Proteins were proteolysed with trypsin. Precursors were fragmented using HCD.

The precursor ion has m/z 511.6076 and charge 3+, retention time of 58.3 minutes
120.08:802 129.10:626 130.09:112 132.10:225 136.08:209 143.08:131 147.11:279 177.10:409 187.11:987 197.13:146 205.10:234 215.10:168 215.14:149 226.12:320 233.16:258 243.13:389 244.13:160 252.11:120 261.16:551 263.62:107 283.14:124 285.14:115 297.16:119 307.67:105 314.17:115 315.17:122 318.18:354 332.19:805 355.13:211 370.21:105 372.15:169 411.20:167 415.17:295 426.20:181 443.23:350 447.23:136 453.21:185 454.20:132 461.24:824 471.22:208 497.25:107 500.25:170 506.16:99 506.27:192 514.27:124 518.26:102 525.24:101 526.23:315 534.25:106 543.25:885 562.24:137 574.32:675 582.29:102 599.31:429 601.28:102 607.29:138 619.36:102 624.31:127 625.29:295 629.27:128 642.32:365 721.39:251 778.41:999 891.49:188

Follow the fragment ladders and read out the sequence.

A precursor at m/z 511.6076 with charge 3+ means a neutral mass of 1531.801 Da.

With water plus a proton (19.018) as the starting point, the y ladder from the C-terminus reads:
y1 147.11: +128.09 = K
y2 261.16: +114.05 = N
y3 332.19: +71.03 = A
y4 461.24: +129.05 = E
y5 574.32: +113.08 = L/I
y6 721.39: +147.07 = F
y7 778.41: +57.02 = G
y8 891.49: +113.08 = L/I
End of the y ladder to MH+: 641.32 = a stretch that the mass alone does not identify

The b series is read from the N-terminus and starts from a proton (1.007):
b ion 543.25: +542.24 = a stretch that the mass alone does not identify
b ion 642.32: +99.07 = V

These singly charged ions give only part of the sequence: <542.24>VLGFLEANK. L is written for L/I.

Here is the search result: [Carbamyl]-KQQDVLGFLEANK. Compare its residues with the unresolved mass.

Gap 542.24 -> [Carbamyl]-KQQD (542.245)
Calculated mass 1531.799 Da; observed 1531.801 Da.

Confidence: 99%
Annotated peaks:
ion	m/z
y1	147.11
y2	261.16
y3	332.19
y4	461.24
y5	574.32
y6	721.39
y7	778.41
y8	891.49
b4	543.25
b5	642.32
y1-H2O	129.10
y1-NH3	130.09
y2-NH3	244.13
y3-NH3	315.17
y4-H2O	443.23
b2-NH3	283.14
b3-NH3	411.20
b4-H2O	525.24
b4-NH3	526.23
b4-NH3++	263.62
b5-H2O	624.31
b5-NH3	625.29
int GF-CO	177.10
int DV-CO	187.11
int GF	205.10
int DV	215.10
int LE-CO	215.14
int LE	243.13
int LEA	314.17
int LGF	318.18
int QQD	372.15
int GFLE	447.23
int QQDV	471.22
immonium F	120.08